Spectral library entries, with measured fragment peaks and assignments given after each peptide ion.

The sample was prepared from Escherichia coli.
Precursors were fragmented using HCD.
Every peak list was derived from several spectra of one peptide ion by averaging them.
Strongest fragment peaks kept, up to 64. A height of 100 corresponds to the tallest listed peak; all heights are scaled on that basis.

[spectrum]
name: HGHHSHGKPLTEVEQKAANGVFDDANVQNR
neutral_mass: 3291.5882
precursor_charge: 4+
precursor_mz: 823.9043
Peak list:
101.071   7 <imm. Q>
110.071   100 <imm. H>
120.080   32 <imm. F>
129.102   74
155.117   8
167.092   13 <a2>
175.118   16 <y1>
183.148   27 <int PL-CO>
186.123   15 <int GK>
195.087   61 <b2>
211.143   13 <int PL>
231.096   11 <int TE>
239.149   11
240.133   18
258.108   7 <int EQ>
272.135   8 <y2-NH3>
275.123   10 <int HH>
289.160   9 <y2>
294.180   7 <int PLT-H2O>
312.190   10 <int PLT>
314.134   62 <b3-H2O>
323.182   12 <int HGK>
330.164   7 <int TEV>
332.145   18 <b3>
333.152   6 <b3 iso1>
360.139   8
378.128   7 <int FDD>
386.201   7 <int EQK>
410.213   8 <int SHGK>
417.218   21 <y3>
430.703   7 <b8-H2O²⁺>
439.708   31 <b8²⁺>
441.207   9 <a4>
441.234   14 <int PLTE>
469.203   18 <b4>
516.287   17 <y4>
538.226   11 <b5-H2O>
540.307   35 <int PLTEV>
544.778   7 <b10²⁺>
547.271   11
630.329   23 <y5>
659.820   10 <b12²⁺>
675.285   7 <b6-H2O>
684.332   12
693.292   13 <b6>
701.366   65 <y6>
709.354   13 <b13²⁺>
741.352   9
750.314   9 <b7>
767.341   7
773.877   10 <b14²⁺>
816.392   55 <y7>
837.907   12 <b15²⁺>
838.406   14 <b15²⁺ iso1>
846.917   6
878.409   28 <b8>
931.418   41 <y8>
978.520   7
1078.485   43 <y9>
1177.549   9 <y10>
1234.575   49 <y11>
1349.602   24
1420.641   18
1491.678   12
Confidence: 99%

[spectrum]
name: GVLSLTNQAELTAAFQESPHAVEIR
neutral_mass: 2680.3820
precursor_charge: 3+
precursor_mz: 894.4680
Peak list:
101.071   39 <imm. Q>
102.055   14 <imm. E>
110.071   36 <imm. H>
120.081   65 <imm. F>
129.103   83 <a2>
136.076   36
147.113   19
157.098   71 <b2>
171.113   11 <int AV>
173.092   23 <int TA>
173.128   36
175.119   59 <y1>
183.114   14
185.166   20 <int VL-CO>
197.129   17 <int LT-H2O>
200.104   18 <int QA>
201.087   28 <int AE>
213.088   13
213.161   15 <int VL>
215.139   33 <int LT>
216.098   19 <int TN>
225.160   20
226.083   13
230.114   29
235.120   15 <int PH>
242.151   18
243.110   39 <int NQ>
244.130   22 <int TAA>
258.146   20
268.167   12
270.182   42 <b3>
276.135   14 <int FQ>
288.204   57 <y2>
296.198   15
326.173   12
327.132   13
329.148   19 <int QAE>
329.220   12 <a4>
339.203   61 <b4-H2O>
341.183   11
344.156   23 <int TNQ>
357.213   44 <b4>
362.710   17 <y6²⁺>
397.209   19
417.247   33 <y3>
440.253   12
443.190   15 <int NQAE>
468.248   14
516.315   27 <y4>
587.354   43 <y5>
656.841   13 <y11²⁺>
724.415   19 <y6>
821.463   100 <y7>
908.496   84 <y8>
1037.538   66 <y9>
1148.584   16
1165.598   69 <y10>
1312.664   84 <y11>
1366.686   13 <y12-NH3>
1383.700   72 <y12>
1454.741   59 <y13>
1555.786   53 <y14>
1668.891   23
1797.940   19
Confidence: 99%